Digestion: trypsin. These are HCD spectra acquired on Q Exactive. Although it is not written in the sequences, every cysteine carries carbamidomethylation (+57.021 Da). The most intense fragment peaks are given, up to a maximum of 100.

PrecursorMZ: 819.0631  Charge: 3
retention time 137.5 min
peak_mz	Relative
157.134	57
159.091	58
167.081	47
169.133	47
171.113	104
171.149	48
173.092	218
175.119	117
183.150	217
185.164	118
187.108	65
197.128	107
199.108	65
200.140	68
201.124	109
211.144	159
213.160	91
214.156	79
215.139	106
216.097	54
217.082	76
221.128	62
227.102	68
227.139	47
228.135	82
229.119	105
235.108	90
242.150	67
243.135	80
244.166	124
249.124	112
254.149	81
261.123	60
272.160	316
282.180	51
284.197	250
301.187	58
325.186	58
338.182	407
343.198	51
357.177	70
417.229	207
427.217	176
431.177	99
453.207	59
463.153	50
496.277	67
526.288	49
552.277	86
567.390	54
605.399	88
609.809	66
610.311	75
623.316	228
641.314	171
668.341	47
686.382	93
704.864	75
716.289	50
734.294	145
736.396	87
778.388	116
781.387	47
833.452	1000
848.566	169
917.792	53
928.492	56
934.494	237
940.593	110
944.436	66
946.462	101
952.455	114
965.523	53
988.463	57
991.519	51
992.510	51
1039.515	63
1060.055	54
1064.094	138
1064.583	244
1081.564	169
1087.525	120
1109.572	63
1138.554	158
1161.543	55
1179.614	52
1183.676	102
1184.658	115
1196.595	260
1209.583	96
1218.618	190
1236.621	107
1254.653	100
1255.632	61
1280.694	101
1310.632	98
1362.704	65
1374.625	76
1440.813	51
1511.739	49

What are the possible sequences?
TAVMSDEPITDVDFTPLAVDYR [secure]

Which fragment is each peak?
175.119	y1
338.182	y2
453.207	y3
552.277	y4
623.316	y5
736.396	y6
833.452	y7
417.229	y7++
934.494	y8
1081.564	y9
1196.595	y10
1511.739	y13
173.092	b2
272.160	b3
734.294	b7
944.436	b9
254.149	b3-H2O
716.289	b7-H2O
244.166	a3
282.180	internal PLA
284.197	internal LAV
427.217	internal PITD
431.177	internal TDVD
496.277	internal PLAVD
526.288	internal PITDV
641.314	internal PITDVD